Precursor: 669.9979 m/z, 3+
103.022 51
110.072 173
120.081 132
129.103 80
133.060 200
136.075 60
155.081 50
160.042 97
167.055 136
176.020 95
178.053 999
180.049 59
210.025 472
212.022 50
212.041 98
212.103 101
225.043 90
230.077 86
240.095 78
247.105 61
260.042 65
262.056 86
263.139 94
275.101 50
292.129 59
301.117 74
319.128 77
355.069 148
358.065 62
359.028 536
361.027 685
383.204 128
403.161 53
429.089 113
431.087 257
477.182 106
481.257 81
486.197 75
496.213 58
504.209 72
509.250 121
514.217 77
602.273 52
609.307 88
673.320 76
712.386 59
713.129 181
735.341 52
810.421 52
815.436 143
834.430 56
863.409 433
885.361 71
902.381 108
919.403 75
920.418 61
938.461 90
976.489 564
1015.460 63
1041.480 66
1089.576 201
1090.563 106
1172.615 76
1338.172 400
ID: (pyro)-QLFHPEQLITGKEDAANN
Assignment confidence: 90%
Other candidates: (pyro)-QIFHPEQLITGKEDAANN, 10%
PTMs: cyclisation to pyroglutamate on the N-terminus
Elemental formula: C88H134N24O30
Error: +1.0 ppm
Matched intensity: 30%
Bond coverage: 9 of 17
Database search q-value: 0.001
Observed mass: 2006.972 Da
Order taken from the database: Q1-H4, P5-E6, T10-E13
Annotated peaks (first sequence):
b8	976.489
b7	863.409
b9	1089.576
y1	133.060
immonium H	110.072
immonium F	120.081
b4	509.250
y9-NH3	902.381
b17^2	938.461
y2-NH3	230.077
a4	481.257
b10-H2O	1172.615
y9	919.403
y5-H2O	486.197
y3-NH3	301.117
y5	504.209
y10-NH3	1015.460
y2	247.105
b6	735.341
b14^2	810.421

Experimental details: The origin of the sample is Homo sapiens. Sample conditions: material: serum. These are peptides measured without any protease digest. Run on Q Exactive.